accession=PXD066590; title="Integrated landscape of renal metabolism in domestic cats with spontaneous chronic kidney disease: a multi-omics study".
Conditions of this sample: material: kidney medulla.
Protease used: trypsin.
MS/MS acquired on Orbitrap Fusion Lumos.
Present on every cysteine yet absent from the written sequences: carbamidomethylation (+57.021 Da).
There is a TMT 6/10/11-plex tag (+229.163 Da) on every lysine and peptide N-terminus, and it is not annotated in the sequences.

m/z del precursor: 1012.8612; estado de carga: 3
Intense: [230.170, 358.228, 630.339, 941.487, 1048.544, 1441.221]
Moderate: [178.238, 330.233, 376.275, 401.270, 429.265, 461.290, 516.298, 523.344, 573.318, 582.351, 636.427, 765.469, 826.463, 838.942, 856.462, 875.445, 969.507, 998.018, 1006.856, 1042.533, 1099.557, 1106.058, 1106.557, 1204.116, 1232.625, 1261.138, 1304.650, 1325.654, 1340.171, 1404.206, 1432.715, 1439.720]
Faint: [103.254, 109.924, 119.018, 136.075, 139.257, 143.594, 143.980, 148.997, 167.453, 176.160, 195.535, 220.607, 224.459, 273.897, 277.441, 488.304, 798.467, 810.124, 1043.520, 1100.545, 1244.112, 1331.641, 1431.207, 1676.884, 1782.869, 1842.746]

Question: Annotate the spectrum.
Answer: y1 at 376.275 | y2 at 523.344 | y3 at 636.427 | y4 at 765.469 | y5++ at 461.290 | y7++ at 582.351 | y11++ at 856.462 | y13++ at 969.507 | y14++ at 998.018 | y15++ at 1048.544 | y16++ at 1106.058 | y18++ at 1204.116 | y19++ at 1232.625 | y20++ at 1261.138 | y21++ at 1304.650 | y22++ at 1340.171 | b1 at 358.228 | b2 at 429.265 | b3 at 516.298 | b4 at 573.318 | b5 at 630.339 | b7 at 826.463 | b8 at 941.487 | b9 at 1042.533 | b10 at 1099.557 | b12 at 1325.654 | a1 at 330.233 | a2 at 401.270 | a3 at 488.304 | a7 at 798.467 | parent-H2O+++ at 1006.856 | Imm-Y at 136.075 | cleaved tag at 230.170 | y16++ isotope at 1106.557

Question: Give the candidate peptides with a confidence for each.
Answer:
* QASGGPVDTGPEYQQELERELFK [99%]